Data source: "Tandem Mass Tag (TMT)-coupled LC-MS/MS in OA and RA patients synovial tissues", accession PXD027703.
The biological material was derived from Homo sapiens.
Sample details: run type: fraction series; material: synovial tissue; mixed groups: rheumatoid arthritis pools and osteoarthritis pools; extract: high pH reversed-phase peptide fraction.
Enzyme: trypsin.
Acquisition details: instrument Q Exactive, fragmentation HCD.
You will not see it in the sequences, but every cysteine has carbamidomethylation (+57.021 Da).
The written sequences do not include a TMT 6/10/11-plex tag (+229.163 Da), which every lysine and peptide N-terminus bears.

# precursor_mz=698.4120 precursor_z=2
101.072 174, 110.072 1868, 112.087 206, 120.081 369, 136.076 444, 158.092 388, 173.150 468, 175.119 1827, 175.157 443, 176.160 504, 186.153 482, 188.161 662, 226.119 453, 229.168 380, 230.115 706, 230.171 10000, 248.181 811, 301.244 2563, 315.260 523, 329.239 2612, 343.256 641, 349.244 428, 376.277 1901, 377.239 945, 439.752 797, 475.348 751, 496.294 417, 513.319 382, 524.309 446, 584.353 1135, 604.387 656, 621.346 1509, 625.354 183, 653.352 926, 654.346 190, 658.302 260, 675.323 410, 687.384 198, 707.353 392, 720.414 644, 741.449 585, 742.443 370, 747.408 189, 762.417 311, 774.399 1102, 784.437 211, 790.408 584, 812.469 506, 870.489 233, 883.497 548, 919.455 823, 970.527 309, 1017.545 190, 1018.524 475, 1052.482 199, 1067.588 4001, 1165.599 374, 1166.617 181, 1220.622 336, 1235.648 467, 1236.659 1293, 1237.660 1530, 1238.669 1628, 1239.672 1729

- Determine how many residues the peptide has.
  11 residues.

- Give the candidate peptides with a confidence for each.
  VPSVAEAPQLR
Estimated probability: 0.99
Could also be: none

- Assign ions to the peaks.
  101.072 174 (imm Q), 110.072 1868 (?), 112.087 206 (imm R-NH3), 120.081 369 (?), 136.076 444 (?), 158.092 388 (y1-NH3), 173.150 468 (?), 175.119 1827 (y1), 175.157 443 (?), 176.160 504 (?), 186.153 482 (?), 188.161 662 (?), 226.119 453 (?), 229.168 380 (?), 230.115 706 (?), 230.171 10000 (whole tag), 248.181 811 (?), 301.244 2563 (a1), 315.260 523 (?), 329.239 2612 (b1), 343.256 641 (?), 349.244 428 (?), 376.277 1901 (?), 377.239 945 (?), 439.752 797 (?), 475.348 751 (?), 496.294 417 (y4-NH3), 513.319 382 (b3), 524.309 446 (?), 584.353 1135 (y5), 604.387 656 (?), 621.346 1509 (?), 625.354 183 (?), 653.352 926 (?), 654.346 190 (?), 658.302 260 (?), 675.323 410 (?), 687.384 198 (?), 707.353 392 (?), 720.414 644 (?), 741.449 585 (?), 742.443 370 (?), 747.408 189 (?), 762.417 311 (?), 774.399 1102 (?), 784.437 211 (y7), 790.408 584 (?), 812.469 506 (b6), 870.489 233 (?), 883.497 548 (b7), 919.455 823 (?), 970.527 309 (y9), 1017.545 190 (?), 1018.524 475 (?), 1052.482 199 (?), 1067.588 4001 (y10), 1165.599 374 (?), 1166.617 181 (?), 1220.622 336 (?), 1235.648 467 (?), 1236.659 1293 (?), 1237.660 1530 (?), 1238.669 1628 (?), 1239.672 1729 (?)

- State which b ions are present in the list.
  b1, b3, b6 and b7.

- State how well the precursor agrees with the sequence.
  Error +0.7 ppm vs. calculated m/z 698.4115.

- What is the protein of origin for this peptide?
  KN motif and ankyrin repeat domain-containing protein 2 (KANK2, Q63ZY3), residues 538 to 548.

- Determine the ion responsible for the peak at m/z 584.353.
  The signal at m/z 584.353 is annotated y5: the last 5 residues (APQLR), charge 1+.